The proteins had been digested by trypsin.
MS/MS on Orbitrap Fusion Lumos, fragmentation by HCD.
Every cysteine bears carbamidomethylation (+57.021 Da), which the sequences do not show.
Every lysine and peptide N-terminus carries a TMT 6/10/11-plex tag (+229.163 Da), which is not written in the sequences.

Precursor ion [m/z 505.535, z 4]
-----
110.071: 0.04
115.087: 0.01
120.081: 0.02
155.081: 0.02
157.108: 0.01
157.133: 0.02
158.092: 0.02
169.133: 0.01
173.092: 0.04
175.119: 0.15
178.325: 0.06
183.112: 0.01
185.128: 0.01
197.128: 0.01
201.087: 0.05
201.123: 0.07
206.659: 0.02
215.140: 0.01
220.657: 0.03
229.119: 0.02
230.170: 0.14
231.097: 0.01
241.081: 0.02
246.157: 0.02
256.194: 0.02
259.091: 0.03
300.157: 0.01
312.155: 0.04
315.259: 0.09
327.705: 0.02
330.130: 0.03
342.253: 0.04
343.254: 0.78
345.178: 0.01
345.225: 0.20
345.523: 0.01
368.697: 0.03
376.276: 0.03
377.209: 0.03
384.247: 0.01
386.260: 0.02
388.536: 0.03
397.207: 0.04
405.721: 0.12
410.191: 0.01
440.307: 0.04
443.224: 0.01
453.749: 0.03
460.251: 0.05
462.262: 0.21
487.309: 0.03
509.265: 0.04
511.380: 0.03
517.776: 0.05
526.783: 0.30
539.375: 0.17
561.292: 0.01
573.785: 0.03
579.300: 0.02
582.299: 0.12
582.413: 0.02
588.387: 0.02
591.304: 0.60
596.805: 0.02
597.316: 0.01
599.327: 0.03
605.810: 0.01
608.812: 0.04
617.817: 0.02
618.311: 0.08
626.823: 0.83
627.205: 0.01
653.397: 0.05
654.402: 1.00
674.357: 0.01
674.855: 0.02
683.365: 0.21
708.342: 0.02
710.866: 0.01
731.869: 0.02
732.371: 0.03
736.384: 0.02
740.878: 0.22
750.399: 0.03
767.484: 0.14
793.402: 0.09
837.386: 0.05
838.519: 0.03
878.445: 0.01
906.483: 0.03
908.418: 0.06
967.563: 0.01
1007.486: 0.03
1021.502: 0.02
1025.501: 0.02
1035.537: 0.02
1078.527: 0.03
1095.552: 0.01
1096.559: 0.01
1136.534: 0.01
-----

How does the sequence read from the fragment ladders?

For the precursor at m/z 505.535 in charge state 4+, the neutral mass is 2018.111 Da.

y fragments, read from the C-terminus, starting with one water and one proton (19.018):
y1 175.119: +156.101 = R
y2 246.157: +71.038 = A
y3 345.225: +99.068 = V
y4 460.251: +115.026 = D
Delta mass, final y ion to intact peptide (MH+): 1558.87 = an unresolved gap

b series, N-terminal residue first, counted from a proton (1.007):
b1 343.254: +342.247 = L/I with the terminal +229.16
b2 440.307: +97.053 = P
b3 539.375: +99.068 = V
b4 654.402: +115.027 = D
b5 767.484: +113.082 = L/I
b6 838.519: +71.035 = A
b7 967.563: +129.044 = E

From b 967.563, y 460.251 and the neutral mass: 592.31 = an unresolved gap

From these steps alone: LPVDLAE[592.31]DVAR. L stands for leucine or isoleucine, which have the same mass.

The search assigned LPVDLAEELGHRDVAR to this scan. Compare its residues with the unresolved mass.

592.31 = ELGHR (calculated 592.308)
Its calculated mass is 2018.111 Da, and the precursor gives 2018.111.

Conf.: 99%
Peaks accounted for: 110.07 = immonium H | 157.11 = y(1)-H2O | 157.13 = int LA-CO | 158.09 = y(1)-NH3 | 169.13 = int PV-CO | 173.09 = int AE-CO | 175.12 = y(1) | 185.13 = int LA | 197.13 = int PV | 201.09 = int AE | 201.12 = int DL-CO | 229.12 = int DL | 230.17 = whole tag | 231.10 = int EE-CO | 241.08 = int EE-H2O | 246.16 = y(2) | 259.09 = int EE | 300.16 = int DLA | 312.16 = int PVD | 315.26 = a(1) | 330.13 = int AEE | 343.25 = b(1) | 345.23 = y(3) | 368.70 = y(6)-NH3²⁺ | 377.21 = y(6)²⁺ | 397.21 = y(7)-NH3²⁺ | 405.72 = y(7)²⁺ | 440.31 = b(2) | 443.22 = y(4)-NH3 | 453.75 = y(8)-NH3²⁺ | 460.25 = y(4) | 462.26 = y(8)²⁺ | 511.38 = a(3) | 517.78 = y(9)-H2O²⁺ | 526.78 = y(9)²⁺ | 539.38 = b(3) | 582.30 = y(10)-H2O²⁺ | 591.30 = y(10)²⁺ | 599.33 = y(5)-NH3 | 617.82 = y(11)-H2O²⁺ | 618.31 = y(11)-NH3²⁺ | 626.82 = y(11)²⁺ | 654.40 = b(4) | 674.36 = y(12)-H2O²⁺ | 674.86 = y(12)-NH3²⁺ | 683.37 = y(12)²⁺ | 731.87 = y(13)-H2O²⁺ | 732.37 = y(13)-NH3²⁺ | 736.38 = y(6)-NH3 | 740.88 = y(13)²⁺ | 767.48 = b(5) | 793.40 = y(7)-NH3 | 838.52 = b(6) | 906.48 = y(8)-NH3 | 967.56 = b(7) | 1035.54 = y(9)-NH3